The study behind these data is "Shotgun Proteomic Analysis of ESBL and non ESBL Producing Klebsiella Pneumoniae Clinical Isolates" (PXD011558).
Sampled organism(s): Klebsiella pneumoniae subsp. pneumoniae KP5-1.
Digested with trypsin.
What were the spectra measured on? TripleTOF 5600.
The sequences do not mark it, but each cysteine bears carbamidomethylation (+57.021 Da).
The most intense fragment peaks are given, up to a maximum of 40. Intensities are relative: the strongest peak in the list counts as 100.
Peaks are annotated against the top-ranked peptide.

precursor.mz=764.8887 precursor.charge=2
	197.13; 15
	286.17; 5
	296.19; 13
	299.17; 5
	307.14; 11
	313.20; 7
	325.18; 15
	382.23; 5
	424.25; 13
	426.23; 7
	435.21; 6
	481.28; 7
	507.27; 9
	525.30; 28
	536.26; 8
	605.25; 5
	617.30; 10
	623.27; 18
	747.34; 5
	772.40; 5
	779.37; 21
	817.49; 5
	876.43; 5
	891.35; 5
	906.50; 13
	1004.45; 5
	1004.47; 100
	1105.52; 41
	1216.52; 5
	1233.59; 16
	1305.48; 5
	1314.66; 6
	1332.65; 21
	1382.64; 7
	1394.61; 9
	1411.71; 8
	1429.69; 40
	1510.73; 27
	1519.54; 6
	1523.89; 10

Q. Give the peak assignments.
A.
  197.13 b2
  296.19 b3
  307.14 y2
  325.18 internal PVQ
  424.25 b4
  426.23 internal PVQT
  435.21 y3
  507.27 b5-H2O
  525.30 b5
  536.26 y4
  605.25 y5-H2O
  617.30 y11^2
  623.27 y5
  779.37 y7
  906.50 b9
  1004.47 y9
  1105.52 y10
  1216.52 y11-NH3
  1233.59 y11
  1314.66 y12-H2O
  1332.65 y12
  1382.64 b13
  1411.71 y13-H2O
  1429.69 y13

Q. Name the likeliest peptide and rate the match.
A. VPVQTPQGVSTQCK
Estimated probability: 99%